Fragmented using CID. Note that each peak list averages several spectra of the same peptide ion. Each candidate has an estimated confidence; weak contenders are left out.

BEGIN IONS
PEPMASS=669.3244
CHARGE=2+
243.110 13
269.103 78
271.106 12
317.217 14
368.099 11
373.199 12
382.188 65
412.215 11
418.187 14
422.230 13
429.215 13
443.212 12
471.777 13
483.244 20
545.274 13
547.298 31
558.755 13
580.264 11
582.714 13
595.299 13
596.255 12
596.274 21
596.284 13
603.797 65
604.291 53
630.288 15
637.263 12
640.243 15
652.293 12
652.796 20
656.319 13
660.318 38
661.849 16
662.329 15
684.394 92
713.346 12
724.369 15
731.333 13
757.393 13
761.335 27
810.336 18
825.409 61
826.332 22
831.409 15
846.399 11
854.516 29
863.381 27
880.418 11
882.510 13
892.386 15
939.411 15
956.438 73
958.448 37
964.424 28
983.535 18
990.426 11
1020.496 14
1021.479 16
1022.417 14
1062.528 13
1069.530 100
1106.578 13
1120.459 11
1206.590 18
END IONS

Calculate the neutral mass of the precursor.
Result 1336.634 Da; calc: (m/z − 1.00728) × 2.

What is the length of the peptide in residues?
Residue count: 11.

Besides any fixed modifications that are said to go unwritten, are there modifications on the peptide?
No modifications to list.

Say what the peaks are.
y3: 317.22
y6: 724.37
y7: 825.41
y8: 956.44
y9: 1069.53
y10: 1206.59
y10(2+): 603.80
b2: 269.10
b3: 382.19
b6: 761.34
b7: 892.39
b9: 1120.46
b10(2+): 596.27
y8-NH3: 939.41
y10-NH3(2+): 595.30
b5-H2O: 596.26
precursor-H2O(2+): 660.32
y10(2+) isotope: 604.29

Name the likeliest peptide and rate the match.
MHLMTFMEVAK
Assignment confidence: confident

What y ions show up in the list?
y3, y6, y7, y8, y9 and y10.

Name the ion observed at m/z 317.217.
The annotation at m/z 317.217 is y3, which stands for the last 3 residues (VAK), charge 1+.

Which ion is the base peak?
Assignment for m/z 1069.530: y9, i.e. the last 9 residues (LMTFMEVAK), charge 1+.